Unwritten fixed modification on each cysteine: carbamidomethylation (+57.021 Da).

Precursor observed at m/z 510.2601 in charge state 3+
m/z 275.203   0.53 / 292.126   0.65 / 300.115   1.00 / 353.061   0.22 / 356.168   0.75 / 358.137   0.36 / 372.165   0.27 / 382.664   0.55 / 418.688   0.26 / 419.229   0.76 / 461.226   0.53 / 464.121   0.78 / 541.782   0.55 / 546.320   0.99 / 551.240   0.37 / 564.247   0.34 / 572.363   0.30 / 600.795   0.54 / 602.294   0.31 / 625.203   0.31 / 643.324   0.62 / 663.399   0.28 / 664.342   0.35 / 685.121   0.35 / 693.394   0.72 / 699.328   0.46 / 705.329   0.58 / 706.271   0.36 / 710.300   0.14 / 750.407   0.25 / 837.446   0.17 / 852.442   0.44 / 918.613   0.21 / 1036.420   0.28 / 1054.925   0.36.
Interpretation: INTTDFSGFEAAKK
Certainty: high, 90%
Modified residues: none
Chemical formula: C68H105N17O23
Calculated monoisotopic mass: 1527.7569 Da
Precursor error: +1.0 ppm
Backbone bonds with an ion: 6 of 13
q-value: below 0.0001
Protein match: beta-glucosidase (SAMN05444388_11717, A0A1M5VEF9)
Residues: 479-492
Taxon: Flavobacterium johnsoniae
Peak assignments:
275.203	y2+
292.126	FSG internal
419.229	y8++
546.320	y5+
600.795	y11++
693.394	y6+
699.328	y13-H2O++
750.407	y7+
837.446	y8+

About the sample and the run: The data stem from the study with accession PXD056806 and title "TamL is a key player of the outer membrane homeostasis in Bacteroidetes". The sample was sourced from Flavobacterium johnsoniae. Experimental condition: medium: CYE medium. Digested with trypsin. Analysis was carried out on timsTOF Pro.